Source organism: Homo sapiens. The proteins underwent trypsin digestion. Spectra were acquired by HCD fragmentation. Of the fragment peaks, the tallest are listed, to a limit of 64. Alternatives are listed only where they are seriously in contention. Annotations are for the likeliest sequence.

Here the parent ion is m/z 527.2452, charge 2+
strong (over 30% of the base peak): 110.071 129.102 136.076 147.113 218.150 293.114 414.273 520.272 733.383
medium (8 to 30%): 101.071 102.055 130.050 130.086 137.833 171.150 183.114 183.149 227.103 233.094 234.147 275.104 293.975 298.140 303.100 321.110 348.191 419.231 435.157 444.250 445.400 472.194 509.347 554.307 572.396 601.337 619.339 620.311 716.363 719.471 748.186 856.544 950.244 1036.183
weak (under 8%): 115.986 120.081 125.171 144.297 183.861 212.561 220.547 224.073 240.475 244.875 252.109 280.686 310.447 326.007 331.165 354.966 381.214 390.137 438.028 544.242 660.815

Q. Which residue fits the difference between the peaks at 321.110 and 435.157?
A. The gap equals 114.047 and corresponds to asparagine (N), which has a residue mass of 114.043.

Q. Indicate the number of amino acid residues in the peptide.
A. The peptide has 9 residues.

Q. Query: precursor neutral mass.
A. In daltons, 1052.476, from (m/z − 1.00728) × 2.

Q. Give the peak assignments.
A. 293.114 is a2; 520.272 is y5; 733.383 is y7; 147.113 is y1; 129.102 is y1-H2O; 136.076 is imm Y; 619.339 is y6; 130.086 is y1-NH3; 435.157 is b3; 348.191 is y3; 234.147 is y2; 321.110 is b2; 130.050 is a1; 716.363 is y7-NH3; 419.231 is y4; 601.337 is y6-H2O; 303.100 is b2-H2O; 331.165 is y3-NH3

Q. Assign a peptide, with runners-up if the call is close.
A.
  [Acetyl]-DYNVTANSK (firm, 99%)

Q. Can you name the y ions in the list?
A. y1, y2, y3, y4, y5, y6 and y7.

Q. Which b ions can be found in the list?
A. b2 and b3.

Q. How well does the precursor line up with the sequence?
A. Theoretical m/z 527.2460; mass error -1.5 ppm.

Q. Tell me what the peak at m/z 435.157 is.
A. It is b3 at m/z 435.157: the first 3 residues (DYN), charge 1+.